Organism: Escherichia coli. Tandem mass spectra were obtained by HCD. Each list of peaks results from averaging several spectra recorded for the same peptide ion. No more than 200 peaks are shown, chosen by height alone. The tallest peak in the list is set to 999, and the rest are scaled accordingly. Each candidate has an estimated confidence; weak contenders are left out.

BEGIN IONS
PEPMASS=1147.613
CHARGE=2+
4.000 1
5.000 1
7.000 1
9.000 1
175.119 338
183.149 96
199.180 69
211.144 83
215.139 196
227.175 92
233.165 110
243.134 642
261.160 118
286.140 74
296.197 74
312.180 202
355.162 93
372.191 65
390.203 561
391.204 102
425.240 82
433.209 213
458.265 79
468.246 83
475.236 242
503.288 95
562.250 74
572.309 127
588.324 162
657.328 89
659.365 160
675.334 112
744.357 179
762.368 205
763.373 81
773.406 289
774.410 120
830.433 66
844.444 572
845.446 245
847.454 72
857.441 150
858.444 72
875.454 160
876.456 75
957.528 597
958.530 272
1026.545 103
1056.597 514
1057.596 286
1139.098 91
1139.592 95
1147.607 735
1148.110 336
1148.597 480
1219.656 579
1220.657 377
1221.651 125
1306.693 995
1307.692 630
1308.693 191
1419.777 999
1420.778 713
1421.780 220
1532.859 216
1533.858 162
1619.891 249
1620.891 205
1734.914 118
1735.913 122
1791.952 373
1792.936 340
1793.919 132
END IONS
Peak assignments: [(175.12, "y1+ +R"), (312.18, "y2+ +H"), (588.32, "y4+ +LY"), (659.37, "y5+ +A"), (773.41, "y6+ +N"), (844.44, "y7+ +A"), (957.53, "y8+ +I"), (1056.60, "y9+ +V"), (1219.66, "y10+ +Y"), (1306.69, "y11+ +S"), (1419.78, "y12+ +L"), (1532.86, "y13+ +I"), (1619.89, "y14+ +S"), (1734.91, "y15+ +D"), (1791.95, "y16+ +G"), (1026.55, "y18++ +FL"), (243.13, "b2+ +LE"), (390.20, "b3+ +F"), (503.29, "b4+ +L"), (675.33, "b6+ +GD"), (762.37, "b7+ +S"), (875.45, "b8+ +I"), (372.19, "b3-H2O+"), (657.33, "b6-H2O+"), (744.36, "b7-H2O+"), (857.44, "b8-H2O+"), (215.14, "a2+"), (847.45, "a8+"), (1139.10, "parent-NH3++"), (1147.61, "parent++"), (199.18, "internal IL-CO"), (227.18, "internal IL"), (233.17, "internal FL-CO"), (261.16, "internal FL"), (286.14, "internal LGD"), (433.21, "internal FLGD"), (391.20, "b3+ M+1"), (763.37, "b7+ M+1"), (774.41, "y6+ M+1"), (845.45, "y7+ M+1"), (858.44, "b8-H2O+ M+1"), (876.46, "b8+ M+1"), (958.53, "y8+ M+1"), (1057.60, "y9+ M+1"), (1139.59, "parent-NH3++ M+1"), (1148.11, "parent++ M+1"), (1148.60, "parent++ M+2"), (1220.66, "y10+ M+1"), (1221.65, "y10+ M+2"), (1307.69, "y11+ M+1"), (1308.69, "y11+ M+2"), (1420.78, "y12+ M+1"), (1421.78, "y12+ M+2"), (1533.86, "y13+ M+1"), (1620.89, "y14+ M+1"), (1735.91, "y15+ M+1"), (1792.94, "y16+ M+1"), (1793.92, "y16+ M+2")]
Rank 1: LEFLGDSILSYVIANALYHR (99%)
Mods: none
Monoisotopic mass: 2293.2107 Da
Explained intensity: 94%
Bond coverage: 17 of 19
From protein: Ribonuclease 3 (rnc, P0A7Y0)
Location: 40-59
Protein's organism: Escherichia coli
Order not shown by the fragments: L1-E2, L17-Y18